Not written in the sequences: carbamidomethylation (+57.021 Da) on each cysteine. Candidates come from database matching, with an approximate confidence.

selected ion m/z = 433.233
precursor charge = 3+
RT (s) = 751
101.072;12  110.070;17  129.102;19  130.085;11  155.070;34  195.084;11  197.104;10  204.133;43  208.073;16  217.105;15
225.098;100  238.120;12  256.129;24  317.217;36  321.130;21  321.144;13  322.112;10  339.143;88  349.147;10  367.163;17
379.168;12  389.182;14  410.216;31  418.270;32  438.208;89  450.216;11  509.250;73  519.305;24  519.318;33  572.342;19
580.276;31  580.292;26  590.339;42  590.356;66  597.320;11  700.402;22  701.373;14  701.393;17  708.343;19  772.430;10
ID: SHNVAAQATTLGK, confident
Molecular formula: C54H92N18O19
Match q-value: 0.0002
Neutral mass: 1296.677 Da
Stretches of unproven order: S1-H2, G12-K13
Ion assignments: 101.072: imm(Q) | 110.070: imm(H) | 129.102: y1-H2O | 130.085: y1-NH3 | 197.104: a2 | 204.133: y2 | 225.098: b2 | 317.217: y3 | 321.130: b3-H2O | 322.112: b3-NH3 | 339.143: b3 | 410.216: a4 | 418.270: y4 | 438.208: b4 | 509.250: b5 | 519.318: y5 | 572.342: y6-H2O | 580.276: b6 | 590.356: y6 | 597.320: y12-NH3^2+ | 700.402: y7-H2O | 701.373: y7-NH3 | 708.343: b7 | 772.430: y8-NH3

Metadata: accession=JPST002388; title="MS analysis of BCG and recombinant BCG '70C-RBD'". Protein cleavage by trypsin. The peptides were measured on TripleTOF 5600.